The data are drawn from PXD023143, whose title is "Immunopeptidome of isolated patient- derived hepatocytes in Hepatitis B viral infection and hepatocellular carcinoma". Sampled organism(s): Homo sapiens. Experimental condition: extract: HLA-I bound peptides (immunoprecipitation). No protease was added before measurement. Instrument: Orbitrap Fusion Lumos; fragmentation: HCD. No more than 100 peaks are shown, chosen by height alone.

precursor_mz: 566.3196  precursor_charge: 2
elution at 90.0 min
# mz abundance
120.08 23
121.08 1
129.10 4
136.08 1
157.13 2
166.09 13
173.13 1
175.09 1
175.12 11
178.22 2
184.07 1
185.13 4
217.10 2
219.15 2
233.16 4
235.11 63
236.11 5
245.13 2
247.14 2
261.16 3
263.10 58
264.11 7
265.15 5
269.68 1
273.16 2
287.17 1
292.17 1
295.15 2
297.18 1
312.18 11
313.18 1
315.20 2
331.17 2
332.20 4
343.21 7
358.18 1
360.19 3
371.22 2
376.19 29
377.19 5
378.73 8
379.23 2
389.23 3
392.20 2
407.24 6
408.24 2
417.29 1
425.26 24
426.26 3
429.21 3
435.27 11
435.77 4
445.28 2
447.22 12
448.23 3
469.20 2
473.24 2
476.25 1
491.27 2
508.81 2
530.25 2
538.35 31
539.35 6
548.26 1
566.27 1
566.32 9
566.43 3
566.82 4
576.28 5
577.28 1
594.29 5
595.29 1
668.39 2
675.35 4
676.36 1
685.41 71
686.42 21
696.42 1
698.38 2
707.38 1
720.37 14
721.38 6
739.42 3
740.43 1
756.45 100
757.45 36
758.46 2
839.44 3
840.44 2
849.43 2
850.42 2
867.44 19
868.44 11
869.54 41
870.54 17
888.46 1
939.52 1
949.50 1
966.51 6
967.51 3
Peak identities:
  175.12 y1
  312.18 y2
  425.26 y3
  538.35 y4
  269.68 y4(2+)
  685.41 y5
  343.21 y5(2+)
  756.45 y6
  378.73 y6(2+)
  869.54 y7
  435.27 y7(2+)
  508.81 y8(2+)
  263.10 b2
  376.19 b3
  447.22 b4
  594.29 b5
  707.38 b6
  295.15 y2-17
  408.24 y3-17
  668.39 y5-17
  739.42 y6-17
  358.18 b3-18
  429.21 b4-18
  576.28 b5-18
  939.52 b8-18
  235.11 a2
  566.32 p(2+)
  157.13 int. LA-28
  185.13 int. LA
  233.16 int. FL-28
  261.16 int. FL
  332.20 int. FLA
  445.28 int. LAFI
  120.08 F immonium
  121.08 F immonium isotope
  236.11 a2 isotope
  264.11 b2 isotope
  313.18 y2 isotope
  377.19 b3 isotope
  379.23 y6(2+) isotope
  426.26 y3 isotope
  435.77 y7(2+) isotope
  448.23 b4 isotope
  539.35 y4 isotope
  566.82 p(2+) isotope
  577.28 b5-18 isotope
  595.29 b5 isotope
  686.42 y5 isotope
  740.43 y6-17 isotope
  757.45 y6 isotope
  758.46 y6 2nd isotope
  870.54 y7 isotope
Top candidate: DFLAFILHR
Conf.: 99%
Share of listed intensity explained: 81%
Cleavages seen: 8 of 8
Source protein: G1/S-specific cyclin-D3 (CCND3, P30281)
Protein positions: 159-167
Species: Homo sapiens